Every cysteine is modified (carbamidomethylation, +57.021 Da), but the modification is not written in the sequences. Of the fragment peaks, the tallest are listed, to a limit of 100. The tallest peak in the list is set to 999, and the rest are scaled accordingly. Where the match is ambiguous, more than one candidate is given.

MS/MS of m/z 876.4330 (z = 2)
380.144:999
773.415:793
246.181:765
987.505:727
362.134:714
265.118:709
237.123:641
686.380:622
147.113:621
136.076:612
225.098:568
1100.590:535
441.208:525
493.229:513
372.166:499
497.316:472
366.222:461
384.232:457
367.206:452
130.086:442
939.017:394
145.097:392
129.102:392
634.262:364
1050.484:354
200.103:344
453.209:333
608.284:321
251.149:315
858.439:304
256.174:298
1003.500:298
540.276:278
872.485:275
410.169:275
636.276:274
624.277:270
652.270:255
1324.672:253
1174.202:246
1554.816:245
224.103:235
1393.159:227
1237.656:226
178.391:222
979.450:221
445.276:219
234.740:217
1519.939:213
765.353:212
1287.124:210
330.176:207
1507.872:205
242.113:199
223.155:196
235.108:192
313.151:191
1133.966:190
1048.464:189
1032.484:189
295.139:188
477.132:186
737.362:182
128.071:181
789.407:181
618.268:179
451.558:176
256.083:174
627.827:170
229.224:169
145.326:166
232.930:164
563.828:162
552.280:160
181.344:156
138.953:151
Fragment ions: -
Putative peptide: unknown
Precursor neutral mass: 1750.851 Da

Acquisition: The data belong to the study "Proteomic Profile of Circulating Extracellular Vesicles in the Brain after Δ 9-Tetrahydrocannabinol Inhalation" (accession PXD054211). Organism of origin: Rattus norvegicus. Recorded for this sample: strain: Wistar; material: cerebrospinal fluid extracellular vesicles; extract: size-exclusion EV isolation, RIPA lysis, tryptic digest. The peptides result from digestion with trypsin. MS used: Q Exactive HF-X.